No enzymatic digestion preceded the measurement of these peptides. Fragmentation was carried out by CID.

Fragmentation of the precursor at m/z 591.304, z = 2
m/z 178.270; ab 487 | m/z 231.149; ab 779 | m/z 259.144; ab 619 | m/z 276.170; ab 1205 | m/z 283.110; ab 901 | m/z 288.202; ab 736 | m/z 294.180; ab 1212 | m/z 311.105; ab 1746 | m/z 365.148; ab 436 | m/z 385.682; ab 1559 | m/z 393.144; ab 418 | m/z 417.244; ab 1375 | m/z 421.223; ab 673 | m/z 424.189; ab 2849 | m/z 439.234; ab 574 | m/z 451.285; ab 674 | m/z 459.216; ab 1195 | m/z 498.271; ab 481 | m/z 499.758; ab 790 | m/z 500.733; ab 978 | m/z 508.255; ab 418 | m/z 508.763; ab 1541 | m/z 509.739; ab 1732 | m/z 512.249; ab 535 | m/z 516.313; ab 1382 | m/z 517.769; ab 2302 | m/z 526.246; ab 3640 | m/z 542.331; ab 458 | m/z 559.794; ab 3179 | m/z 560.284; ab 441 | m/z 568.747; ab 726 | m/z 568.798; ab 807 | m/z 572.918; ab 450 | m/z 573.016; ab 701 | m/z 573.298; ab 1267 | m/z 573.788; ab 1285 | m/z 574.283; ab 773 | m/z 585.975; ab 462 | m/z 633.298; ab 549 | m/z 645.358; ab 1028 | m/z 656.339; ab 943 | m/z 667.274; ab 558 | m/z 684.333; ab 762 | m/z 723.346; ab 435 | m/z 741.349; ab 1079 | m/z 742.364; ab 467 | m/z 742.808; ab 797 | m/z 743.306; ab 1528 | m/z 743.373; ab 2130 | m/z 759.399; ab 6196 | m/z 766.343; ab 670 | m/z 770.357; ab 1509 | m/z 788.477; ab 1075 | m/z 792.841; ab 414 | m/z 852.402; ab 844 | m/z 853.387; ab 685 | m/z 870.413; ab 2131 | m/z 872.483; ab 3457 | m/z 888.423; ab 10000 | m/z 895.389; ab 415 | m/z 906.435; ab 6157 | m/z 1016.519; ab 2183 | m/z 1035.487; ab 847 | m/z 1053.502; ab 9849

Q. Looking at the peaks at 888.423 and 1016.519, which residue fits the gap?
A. Between the peaks lies a gap of 128.096, matching lysine (K), for which the residue mass is 128.095.

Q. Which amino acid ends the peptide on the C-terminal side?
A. That is phenylalanine (F).

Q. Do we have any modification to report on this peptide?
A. Nope.

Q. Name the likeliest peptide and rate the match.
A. KFYSGTGFKF (99%)

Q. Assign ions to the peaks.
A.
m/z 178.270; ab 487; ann unassigned | m/z 231.149; ab 779; ann unassigned | m/z 259.144; ab 619; ann b2-NH3 | m/z 276.170; ab 1205; ann b2 | m/z 283.110; ab 901; ann unassigned | m/z 288.202; ab 736; ann unassigned | m/z 294.180; ab 1212; ann y2 | m/z 311.105; ab 1746; ann unassigned | m/z 365.148; ab 436; ann unassigned | m/z 385.682; ab 1559; ann unassigned | m/z 393.144; ab 418; ann unassigned | m/z 417.244; ab 1375; ann unassigned | m/z 421.223; ab 673; ann b3-H2O | m/z 424.189; ab 2849; ann unassigned | m/z 439.234; ab 574; ann b3 | m/z 451.285; ab 674; ann unassigned | m/z 459.216; ab 1195; ann unassigned | m/z 498.271; ab 481; ann y4 | m/z 499.758; ab 790; ann b9-H2O^2 | m/z 500.733; ab 978; ann unassigned | m/z 508.255; ab 418; ann b4-H2O | m/z 508.763; ab 1541; ann b9^2 | m/z 509.739; ab 1732; ann unassigned | m/z 512.249; ab 535; ann unassigned | m/z 516.313; ab 1382; ann unassigned | m/z 517.769; ab 2302; ann unassigned | m/z 526.246; ab 3640; ann unassigned | m/z 542.331; ab 458; ann unassigned | m/z 559.794; ab 3179; ann unassigned | m/z 560.284; ab 441; ann unassigned | m/z 568.747; ab 726; ann unassigned | m/z 568.798; ab 807; ann unassigned | m/z 572.918; ab 450; ann unassigned | m/z 573.016; ab 701; ann unassigned | m/z 573.298; ab 1267; ann unassigned | m/z 573.788; ab 1285; ann unassigned | m/z 574.283; ab 773; ann unassigned | m/z 585.975; ab 462; ann unassigned | m/z 633.298; ab 549; ann unassigned | m/z 645.358; ab 1028; ann unassigned | m/z 656.339; ab 943; ann y6 | m/z 667.274; ab 558; ann unassigned | m/z 684.333; ab 762; ann b6 | m/z 723.346; ab 435; ann b7-H2O | m/z 741.349; ab 1079; ann b7 | m/z 742.364; ab 467; ann unassigned | m/z 742.808; ab 797; ann unassigned | m/z 743.306; ab 1528; ann unassigned | m/z 743.373; ab 2130; ann y7 | m/z 759.399; ab 6196; ann unassigned | m/z 766.343; ab 670; ann unassigned | m/z 770.357; ab 1509; ann unassigned | m/z 788.477; ab 1075; ann unassigned | m/z 792.841; ab 414; ann unassigned | m/z 852.402; ab 844; ann unassigned | m/z 853.387; ab 685; ann unassigned | m/z 870.413; ab 2131; ann b8-H2O | m/z 872.483; ab 3457; ann unassigned | m/z 888.423; ab 10000; ann b8 | m/z 895.389; ab 415; ann unassigned | m/z 906.435; ab 6157; ann y8 | m/z 1016.519; ab 2183; ann b9 | m/z 1035.487; ab 847; ann y9-H2O | m/z 1053.502; ab 9849; ann y9

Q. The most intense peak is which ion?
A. m/z 888.423, ion b8, the first 8 residues (KFYSGTGF), charge 1+.

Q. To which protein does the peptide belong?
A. V-type proton ATPase 116 kDa subunit a 1 (ATP6V0A1, Q93050), residues 813 to 822.

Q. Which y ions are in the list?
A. y2, y4, y6, y7, y8 and y9.

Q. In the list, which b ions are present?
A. b2, b3, b6, b7, b8 and b9.